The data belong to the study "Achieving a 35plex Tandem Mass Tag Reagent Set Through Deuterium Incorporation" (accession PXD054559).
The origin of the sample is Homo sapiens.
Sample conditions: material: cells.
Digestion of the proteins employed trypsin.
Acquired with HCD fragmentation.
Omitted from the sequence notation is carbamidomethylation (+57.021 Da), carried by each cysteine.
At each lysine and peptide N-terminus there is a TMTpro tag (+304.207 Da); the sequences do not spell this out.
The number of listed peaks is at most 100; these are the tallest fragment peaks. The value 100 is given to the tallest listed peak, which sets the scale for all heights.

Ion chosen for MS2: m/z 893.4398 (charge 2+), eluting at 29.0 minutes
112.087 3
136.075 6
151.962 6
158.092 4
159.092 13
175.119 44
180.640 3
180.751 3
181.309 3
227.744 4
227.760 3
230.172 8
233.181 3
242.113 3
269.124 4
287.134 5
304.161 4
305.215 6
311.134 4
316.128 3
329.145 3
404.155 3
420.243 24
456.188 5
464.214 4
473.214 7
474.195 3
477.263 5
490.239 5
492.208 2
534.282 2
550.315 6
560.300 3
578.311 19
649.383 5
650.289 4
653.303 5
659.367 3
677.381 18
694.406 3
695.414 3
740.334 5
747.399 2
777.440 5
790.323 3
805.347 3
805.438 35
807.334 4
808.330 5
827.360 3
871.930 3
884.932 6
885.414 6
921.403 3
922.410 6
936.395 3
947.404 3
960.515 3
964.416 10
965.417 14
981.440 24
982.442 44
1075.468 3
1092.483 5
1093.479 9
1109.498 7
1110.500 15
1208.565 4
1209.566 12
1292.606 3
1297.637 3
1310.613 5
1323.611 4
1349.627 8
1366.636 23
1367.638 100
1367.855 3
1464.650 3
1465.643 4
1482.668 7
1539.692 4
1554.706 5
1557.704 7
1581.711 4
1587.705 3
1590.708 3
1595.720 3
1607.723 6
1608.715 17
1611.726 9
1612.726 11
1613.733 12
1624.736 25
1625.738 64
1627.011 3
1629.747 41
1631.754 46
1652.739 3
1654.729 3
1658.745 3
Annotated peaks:
112.087,imm R-NH3
136.075,imm Y
158.092,y1-NH3
159.092,imm W
175.119,y1
242.113,int PGS
287.134,y2-NH3
304.161,y2
305.215,intact tag
329.145,int PGSS
420.243,b1
473.214,y3-NH3
477.263,b2
490.239,y3
492.208,int PGSSY
550.315,a3
560.300,b3-H2O
578.311,b3
649.383,a4
653.303,y4
659.367,b4-H2O
677.381,b4
740.334,y5
777.440,a5
805.438,b5
827.360,y6
884.932,precursor-NH3^2
964.416,y8-NH3
981.440,y8
1092.483,y9-NH3
1109.498,y9
1208.565,y10
1366.636,y12
Match: DGTVQPGSSYWER - 99%
Modifications: only the fixed ones
Precursor mass error: -0.2 ppm
Bonds covered: 11 of 12
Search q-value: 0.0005
Protein match: Immunoglobulin superfamily member 3 (IGSF3, O75054)
Protein's organism: Homo sapiens
Measured neutral mass: 1784.865 Da
Order not shown by the fragments: P6-G7